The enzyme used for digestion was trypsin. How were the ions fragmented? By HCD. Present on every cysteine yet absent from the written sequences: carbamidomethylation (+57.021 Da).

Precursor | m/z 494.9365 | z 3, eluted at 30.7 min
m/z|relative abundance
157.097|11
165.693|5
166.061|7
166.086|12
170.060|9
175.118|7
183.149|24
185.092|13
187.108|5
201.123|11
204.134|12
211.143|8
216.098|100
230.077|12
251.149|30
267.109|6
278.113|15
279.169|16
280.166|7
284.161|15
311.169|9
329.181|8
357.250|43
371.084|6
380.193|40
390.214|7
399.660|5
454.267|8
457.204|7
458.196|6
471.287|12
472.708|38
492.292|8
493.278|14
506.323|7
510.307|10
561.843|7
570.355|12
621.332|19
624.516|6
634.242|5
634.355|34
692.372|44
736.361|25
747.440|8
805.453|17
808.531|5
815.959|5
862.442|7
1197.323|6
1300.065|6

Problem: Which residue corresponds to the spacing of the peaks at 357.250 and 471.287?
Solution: The peaks are 114.037 apart, matching asparagine (N) with residue mass 114.043.

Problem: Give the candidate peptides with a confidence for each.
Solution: IHELQDIYNPIK
Confidence: confident

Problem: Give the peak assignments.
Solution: b2 (251.15); b5++ (311.17); y3 (357.25); b3 (380.19); y4-NH3 (454.27); y4 (471.29); b4 (493.28); b5 (621.33); y5 (634.36); b6 (736.36); y6 (747.44)

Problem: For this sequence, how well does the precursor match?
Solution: Since the calculated m/z is 494.9366, the error works out to -0.1 ppm.